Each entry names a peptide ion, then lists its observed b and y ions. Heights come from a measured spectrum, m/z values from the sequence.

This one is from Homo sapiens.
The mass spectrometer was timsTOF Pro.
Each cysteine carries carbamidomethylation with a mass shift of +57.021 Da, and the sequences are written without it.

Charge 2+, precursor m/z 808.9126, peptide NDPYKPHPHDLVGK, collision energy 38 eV
230.08	999	b2
303.20	565	y3
327.13	535	b3
416.29	474	y4
531.31	383	y5
618.29	252	b5
765.43	101	y7
852.40	121	b7
902.48	605	y8
999.54	242	y9
1086.51	293	b9
1127.63	111	y10
1201.54	232	b10

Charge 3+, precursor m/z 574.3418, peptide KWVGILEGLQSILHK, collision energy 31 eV
397.26	937	y3
413.74	849	b7 2+
414.25	699	b3
510.34	562	y4
569.33	712	y10 2+
584.36	612	b5
597.37	999	y5
654.39	300	y12 2+
697.44	300	b6
703.92	712	y13 2+
725.43	749	y6
826.48	137	b7
838.51	500	y7
883.50	287	b8
895.54	175	y8
1024.58	275	y9

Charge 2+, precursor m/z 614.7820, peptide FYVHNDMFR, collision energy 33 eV
311.14	344	b2
453.23	688	y3
547.27	868	b4
682.30	819	y5
776.34	819	b6
819.36	999	y6
907.38	164	b7
918.43	622	y7